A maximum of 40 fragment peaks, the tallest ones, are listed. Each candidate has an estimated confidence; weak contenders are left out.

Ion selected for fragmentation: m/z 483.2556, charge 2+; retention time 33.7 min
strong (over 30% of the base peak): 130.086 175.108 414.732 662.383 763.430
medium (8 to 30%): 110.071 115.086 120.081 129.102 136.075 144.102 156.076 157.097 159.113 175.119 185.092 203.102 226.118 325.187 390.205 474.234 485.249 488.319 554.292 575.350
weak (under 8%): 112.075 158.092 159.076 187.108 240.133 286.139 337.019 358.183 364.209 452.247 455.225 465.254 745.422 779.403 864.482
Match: VSPQVVAEH (0.70)
Measured neutral mass: 964.497 Da
Annotated peaks:
y1: 156.076
y4: 455.225
y5: 554.292
y7: 779.403
y7++: 390.205
b2: 187.108
a2: 159.113
Imm-H: 110.071

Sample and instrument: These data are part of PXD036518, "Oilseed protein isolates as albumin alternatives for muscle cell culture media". Sample conditions: organism: Glycine max; material: soybean protein isolate; extract: alkaline extraction, acid precipitation, soluble at pH 7.2, ultrafiltration 3 kDa. Digest: trypsin. Mass spectrometer: Orbitrap Exploris 480. Fragmentation method: HCD.